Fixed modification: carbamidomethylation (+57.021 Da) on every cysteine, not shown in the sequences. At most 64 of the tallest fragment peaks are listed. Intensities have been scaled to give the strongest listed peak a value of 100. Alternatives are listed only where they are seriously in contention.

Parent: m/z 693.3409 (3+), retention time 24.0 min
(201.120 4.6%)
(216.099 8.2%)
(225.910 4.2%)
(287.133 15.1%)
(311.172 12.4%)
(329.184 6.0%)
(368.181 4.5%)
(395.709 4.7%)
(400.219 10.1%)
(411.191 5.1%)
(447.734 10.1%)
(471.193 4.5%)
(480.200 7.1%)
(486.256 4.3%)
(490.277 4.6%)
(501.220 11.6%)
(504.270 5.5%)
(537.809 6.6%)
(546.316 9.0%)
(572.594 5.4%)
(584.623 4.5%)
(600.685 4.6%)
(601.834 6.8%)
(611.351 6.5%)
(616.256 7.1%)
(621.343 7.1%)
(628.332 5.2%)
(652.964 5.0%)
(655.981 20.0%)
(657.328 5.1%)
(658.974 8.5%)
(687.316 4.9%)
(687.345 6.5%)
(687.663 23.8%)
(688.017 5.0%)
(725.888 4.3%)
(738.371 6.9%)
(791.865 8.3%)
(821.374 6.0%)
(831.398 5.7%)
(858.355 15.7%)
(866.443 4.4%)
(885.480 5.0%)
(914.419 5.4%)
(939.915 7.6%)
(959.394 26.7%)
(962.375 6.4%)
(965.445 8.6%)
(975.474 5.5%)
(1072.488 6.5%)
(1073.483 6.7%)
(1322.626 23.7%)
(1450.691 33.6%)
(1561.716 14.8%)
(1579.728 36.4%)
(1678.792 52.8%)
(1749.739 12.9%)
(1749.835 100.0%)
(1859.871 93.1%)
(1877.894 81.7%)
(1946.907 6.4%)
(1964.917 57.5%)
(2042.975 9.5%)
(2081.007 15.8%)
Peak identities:
y4	501.220
y5	616.256
y8	858.355
y9	959.394
y9++	480.200
y10	1072.488
y12	1322.626
y14	1450.691
y15	1579.728
y16	1678.792
y17	1749.835
y18	1877.894
y19	1964.917
b2	201.120
b3	329.184
b4	400.219
b6	628.332
y9-H2O++	471.193
y15-H2O	1561.716
y16-NH3++	831.398
y18-H2O	1859.871
y19-H2O	1946.907
b3-H2O	311.172
b8-H2O	738.371
b12-H2O++	601.834
precursor-H2O+++	687.345
precursor-NH3+++	687.663
int(SQ)	216.099
int(SQA)	287.133
y10 M+1	1073.483
Peptide call: LSQAVEGAHLLTGGQDCHGK (confidence 99%)
Mods: only the fixed ones | Elemental formula: C86H140N28O30S | Monoisotopic mass: 2077.0011 Da | Bonds covered: 12 of 19 | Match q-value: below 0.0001 | From protein: Triosephosphate isomerase (tpiA, Q9A733) | Precursor neutral mass: 2077.001 Da | Stretches of unproven order: G7-A8, H9-L10, G13-Q15, C17-K20

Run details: The sample is from Caulobacter vibrioides NA1000. Recorded for this sample: strain: NA1000; medium: PYE. Digestion: trypsin. The spectra were recorded on timsTOF Pro.